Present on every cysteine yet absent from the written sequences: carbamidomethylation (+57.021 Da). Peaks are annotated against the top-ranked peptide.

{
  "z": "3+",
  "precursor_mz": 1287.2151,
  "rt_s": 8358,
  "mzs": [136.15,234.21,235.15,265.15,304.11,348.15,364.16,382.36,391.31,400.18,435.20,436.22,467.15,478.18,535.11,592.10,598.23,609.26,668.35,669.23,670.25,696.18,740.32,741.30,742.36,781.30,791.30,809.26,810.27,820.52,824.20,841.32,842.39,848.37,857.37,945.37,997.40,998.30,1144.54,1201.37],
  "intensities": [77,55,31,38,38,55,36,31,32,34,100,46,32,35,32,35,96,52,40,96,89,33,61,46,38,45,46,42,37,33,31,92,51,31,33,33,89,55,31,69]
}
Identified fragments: 136.15 = Y immonium, 234.21 = y2, 348.15 = y3, 435.20 = y4, 598.23 = y5, 609.26 = b5, 669.23 = y6, 696.18 = b6, 740.32 = y7, 791.30 = b15++ or b7-H2O, 809.26 = b7, 841.32 = y8, 842.39 = y8 isotope, 997.40 = y10, 998.30 = y10 isotope, 1144.54 = y11
Peptide call: NQDNHSINSQN[+0.9840]GDGVGYTMAYEFDGFGVTAAYSNSK
How sure: moderate, 65%
Next best: NQDNHSIN[+0.9840]SQNGDGVGYTMAYEFDGFGVTAAYSNSK - very low, 5%; NQDNHSINSQ[+0.9840]NGDGVGYTMAYEFDGFGVTAAYSNSK - very low, 5%
The site of the modification is ambiguous.
Neutral mass: 3858.623 Da

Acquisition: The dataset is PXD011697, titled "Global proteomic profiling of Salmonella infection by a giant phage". Taxonomy: Salmonella phage SPN3US. Recorded for this sample: material: cells; medium: M9CA medium with glucose. Protein cleavage by trypsin. For these measurements the instrument was Orbitrap Fusion Lumos. Fragments were measured at unit resolution, so match them within 0.5 m/z.